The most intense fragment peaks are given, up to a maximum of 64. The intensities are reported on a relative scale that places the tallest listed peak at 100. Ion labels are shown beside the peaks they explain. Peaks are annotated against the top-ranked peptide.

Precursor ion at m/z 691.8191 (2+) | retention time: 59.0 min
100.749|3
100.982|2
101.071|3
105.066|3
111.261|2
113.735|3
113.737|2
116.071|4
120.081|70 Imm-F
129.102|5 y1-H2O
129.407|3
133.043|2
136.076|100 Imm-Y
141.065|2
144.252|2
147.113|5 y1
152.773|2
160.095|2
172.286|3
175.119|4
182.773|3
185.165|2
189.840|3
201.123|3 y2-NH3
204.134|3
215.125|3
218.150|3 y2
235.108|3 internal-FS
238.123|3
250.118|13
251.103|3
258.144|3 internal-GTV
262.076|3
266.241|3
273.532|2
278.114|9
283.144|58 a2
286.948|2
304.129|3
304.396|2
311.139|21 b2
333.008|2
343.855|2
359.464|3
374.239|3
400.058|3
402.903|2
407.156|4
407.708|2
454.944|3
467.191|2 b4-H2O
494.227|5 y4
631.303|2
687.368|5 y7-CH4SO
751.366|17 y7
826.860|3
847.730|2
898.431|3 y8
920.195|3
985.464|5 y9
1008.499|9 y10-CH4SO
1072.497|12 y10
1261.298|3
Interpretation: YFSSFGTVM[Oxidation]EAK
Confidence: 99%
Next best: none found
Modifications: oxidation on M9; Calculated mass: 1381.6224 Da; Measured neutral mass: 1381.624 Da; Residues the ladder does not order: Y1-F2, G6-V8, M9-E10

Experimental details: Protein cleavage by trypsin. The instrument in this experiment was Q Exactive.